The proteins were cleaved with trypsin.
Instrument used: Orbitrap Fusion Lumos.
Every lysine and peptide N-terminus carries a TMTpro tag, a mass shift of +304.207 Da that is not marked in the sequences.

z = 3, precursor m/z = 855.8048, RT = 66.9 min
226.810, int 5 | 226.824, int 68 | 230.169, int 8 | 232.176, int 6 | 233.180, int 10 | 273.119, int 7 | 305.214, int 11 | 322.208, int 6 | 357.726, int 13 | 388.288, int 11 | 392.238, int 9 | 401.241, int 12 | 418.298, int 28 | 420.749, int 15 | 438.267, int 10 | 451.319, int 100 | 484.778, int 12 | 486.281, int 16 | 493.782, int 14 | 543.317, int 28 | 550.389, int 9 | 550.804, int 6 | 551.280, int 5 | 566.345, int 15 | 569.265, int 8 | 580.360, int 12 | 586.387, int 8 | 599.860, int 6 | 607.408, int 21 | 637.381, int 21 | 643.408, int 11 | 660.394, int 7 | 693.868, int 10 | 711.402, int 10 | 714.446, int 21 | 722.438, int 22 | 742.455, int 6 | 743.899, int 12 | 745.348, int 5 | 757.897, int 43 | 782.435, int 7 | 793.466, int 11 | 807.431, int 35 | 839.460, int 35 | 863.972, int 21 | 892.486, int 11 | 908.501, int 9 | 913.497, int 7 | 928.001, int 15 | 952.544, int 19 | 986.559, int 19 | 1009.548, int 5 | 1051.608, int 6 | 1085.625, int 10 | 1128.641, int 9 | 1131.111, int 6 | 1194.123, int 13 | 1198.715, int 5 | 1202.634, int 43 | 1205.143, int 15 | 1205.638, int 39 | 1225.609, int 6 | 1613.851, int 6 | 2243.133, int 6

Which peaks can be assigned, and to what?
451.319 y1+ +K | 580.360 y2+ +E | 711.402 y3+ +M | 782.435 y4+ +A | 839.460 y5+ +G | 952.544 y6+ +L | 1051.608 y7+ +V | 486.281 b7++ | 550.804 b8++ +E | 693.868 b11++ +ASQ | 757.897 b12++ +Q | 1613.851 b13+ +V | 807.431 b13++ | 863.972 b14++ +L | 892.486 b15++ +G | 928.001 b16++ +A | 742.455 b5-NH3+ | 305.214 intact tag

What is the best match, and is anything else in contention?
#1 GLAGRPDEASQQVLGAMEK, 98%

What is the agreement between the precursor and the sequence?
The error is +1.9 ppm relative to the theoretical m/z of 855.8032.

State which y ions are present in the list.
y1, y2, y3, y4, y5, y6 and y7.

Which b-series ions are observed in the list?
b7, b8, b11, b12, b13, b14, b15 and b16.